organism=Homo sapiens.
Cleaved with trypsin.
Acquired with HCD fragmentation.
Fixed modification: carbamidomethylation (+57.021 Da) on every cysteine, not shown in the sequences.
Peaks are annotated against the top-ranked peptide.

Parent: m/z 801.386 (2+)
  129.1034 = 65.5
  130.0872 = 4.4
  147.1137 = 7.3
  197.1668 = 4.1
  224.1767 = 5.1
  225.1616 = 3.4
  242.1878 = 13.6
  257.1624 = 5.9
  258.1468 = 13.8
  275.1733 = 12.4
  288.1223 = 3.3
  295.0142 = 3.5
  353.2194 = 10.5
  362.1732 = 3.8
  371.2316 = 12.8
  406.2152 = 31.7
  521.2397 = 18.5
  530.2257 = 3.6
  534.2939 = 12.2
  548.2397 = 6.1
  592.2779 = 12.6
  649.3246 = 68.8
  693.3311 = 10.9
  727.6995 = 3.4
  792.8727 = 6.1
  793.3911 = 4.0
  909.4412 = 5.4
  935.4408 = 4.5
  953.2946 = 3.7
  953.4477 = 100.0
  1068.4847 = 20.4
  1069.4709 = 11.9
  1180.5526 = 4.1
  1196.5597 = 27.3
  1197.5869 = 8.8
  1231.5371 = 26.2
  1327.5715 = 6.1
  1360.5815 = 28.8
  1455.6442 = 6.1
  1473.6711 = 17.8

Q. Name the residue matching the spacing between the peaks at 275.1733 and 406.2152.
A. The gap is 131.0419, which matches methionine (M), residue mass 131.0405.

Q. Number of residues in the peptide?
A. The peptide has 13 residues.

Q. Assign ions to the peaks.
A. 147.1137 is y1; 275.1733 is y2; 406.2152 is y3; 521.2397 is y4; 592.2779 is y5; 693.3311 is y6; 953.4477 is y8; 1068.4847 is y9; 1231.5371 is y10; 1360.5815 is y11; 1473.6711 is y12; 242.1878 is b2; 371.2316 is b3; 534.2939 is b4; 649.3246 is b5; 909.4412 is b7; 1196.5597 is b10; 1455.6442 is b12; 129.1034 is y1-H2O; 130.0872 is y1-NH3; 257.1624 is y2-H2O; 258.1468 is y2-NH3; 935.4408 is y8-H2O; 224.1767 is b2-H2O; 225.1616 is b2-NH3; 353.2194 is b3-H2O; 792.8727 is parent-NH3^2+; 288.1223 is internal TAD; 362.1732 is internal PYT; 548.2397 is internal PYTAD

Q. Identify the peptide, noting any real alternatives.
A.
1) KLEYDPYTADMQK | almost certain, 99%

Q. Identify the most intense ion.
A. m/z 953.4477 is assigned as y8, that is, the last 8 residues (PYTADMQK), charge 1+.

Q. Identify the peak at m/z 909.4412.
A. mz=909.4412; ion=b7; description=the first 7 residues (KLEYDPY), charge 1+

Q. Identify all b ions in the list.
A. b2, b3, b4, b5, b7, b10 and b12.